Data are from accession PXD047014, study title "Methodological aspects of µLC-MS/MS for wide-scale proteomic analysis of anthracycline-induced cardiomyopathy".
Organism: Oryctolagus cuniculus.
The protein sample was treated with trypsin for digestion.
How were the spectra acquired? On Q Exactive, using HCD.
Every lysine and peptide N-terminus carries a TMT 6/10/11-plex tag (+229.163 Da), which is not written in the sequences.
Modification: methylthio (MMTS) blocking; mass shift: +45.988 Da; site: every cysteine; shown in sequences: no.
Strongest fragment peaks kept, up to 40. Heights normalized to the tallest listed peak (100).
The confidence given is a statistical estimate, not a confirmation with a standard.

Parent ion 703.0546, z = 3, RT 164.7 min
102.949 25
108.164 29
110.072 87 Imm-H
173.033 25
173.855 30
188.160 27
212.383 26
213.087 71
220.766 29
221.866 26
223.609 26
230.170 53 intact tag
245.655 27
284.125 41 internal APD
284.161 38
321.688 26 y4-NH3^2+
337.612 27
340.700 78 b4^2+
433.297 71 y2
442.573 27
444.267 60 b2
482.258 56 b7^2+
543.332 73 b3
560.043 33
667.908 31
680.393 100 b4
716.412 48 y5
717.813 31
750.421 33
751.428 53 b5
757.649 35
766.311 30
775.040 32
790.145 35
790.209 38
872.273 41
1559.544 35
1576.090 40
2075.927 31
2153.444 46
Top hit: VDVHAPDVSIEGPEGK
Estimated probability: 0.90
Monoisotopic mass: 2106.1363 Da
Precursor mass error: +2.7 ppm
Measured neutral mass: 2106.142 Da
Residues whose order the peaks leave open: V1-D2, P6-D7, V8-E11, G12-E14, G15-K16